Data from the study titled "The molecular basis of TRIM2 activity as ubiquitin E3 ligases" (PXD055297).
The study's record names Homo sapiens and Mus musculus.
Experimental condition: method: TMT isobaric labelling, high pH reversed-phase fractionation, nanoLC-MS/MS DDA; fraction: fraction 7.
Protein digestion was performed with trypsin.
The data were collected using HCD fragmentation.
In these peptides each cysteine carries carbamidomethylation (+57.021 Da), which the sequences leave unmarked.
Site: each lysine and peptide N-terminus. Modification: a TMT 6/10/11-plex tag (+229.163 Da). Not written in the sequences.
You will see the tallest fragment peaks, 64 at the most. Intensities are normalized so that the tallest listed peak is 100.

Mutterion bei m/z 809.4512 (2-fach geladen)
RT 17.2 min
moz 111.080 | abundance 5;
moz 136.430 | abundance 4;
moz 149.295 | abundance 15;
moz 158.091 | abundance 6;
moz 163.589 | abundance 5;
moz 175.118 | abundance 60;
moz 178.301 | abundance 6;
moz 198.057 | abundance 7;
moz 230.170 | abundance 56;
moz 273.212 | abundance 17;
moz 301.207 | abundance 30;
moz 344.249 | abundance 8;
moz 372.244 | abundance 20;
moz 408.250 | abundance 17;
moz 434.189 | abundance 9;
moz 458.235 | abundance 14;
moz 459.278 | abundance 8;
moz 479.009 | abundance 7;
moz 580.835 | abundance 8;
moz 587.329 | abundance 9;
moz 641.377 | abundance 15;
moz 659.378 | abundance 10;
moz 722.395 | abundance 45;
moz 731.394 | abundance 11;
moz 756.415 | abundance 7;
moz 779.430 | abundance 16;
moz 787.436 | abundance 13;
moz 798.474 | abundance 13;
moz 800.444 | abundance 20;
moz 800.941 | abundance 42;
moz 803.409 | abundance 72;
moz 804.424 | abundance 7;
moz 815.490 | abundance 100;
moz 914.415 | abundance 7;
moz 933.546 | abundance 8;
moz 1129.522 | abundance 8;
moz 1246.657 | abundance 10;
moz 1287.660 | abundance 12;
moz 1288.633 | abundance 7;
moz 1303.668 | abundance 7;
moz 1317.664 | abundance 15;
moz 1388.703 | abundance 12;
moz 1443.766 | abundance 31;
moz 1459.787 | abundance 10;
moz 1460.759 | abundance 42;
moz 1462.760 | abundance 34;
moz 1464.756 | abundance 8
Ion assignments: [(175.118, "y1 +R"), (458.235, "y4 +PAD"), (815.490, "y5 +K"), (408.250, "y5^2"), (1246.657, "y9"), (301.207, "b1 +A"), (372.244, "b2 +A"), (459.278, "b3 +S"), (587.329, "b4 +Q"), (803.409, "b6 +TD"), (580.835, "b7^2 +K"), (722.395, "b10^2 +PAD"), (158.091, "y1-NH3"), (273.212, "a1"), (344.249, "a2"), (800.444, "prec-H2O^2"), (800.941, "prec-NH3^2"), (641.377, "internal DKPA"), (230.170, "intact tag")]
Peptide matches: {"AASQTDKPADR": "very strong, 99%"}
Modifications: only the fixed ones
Chemical formula: C62[13C]8H118N18[15N]2O23
Monoisotopic mass: 1616.8888 Da
Precursor error: -0.6 ppm
Share of listed intensity explained: 62%
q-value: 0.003
Measured neutral mass: 1616.888 Da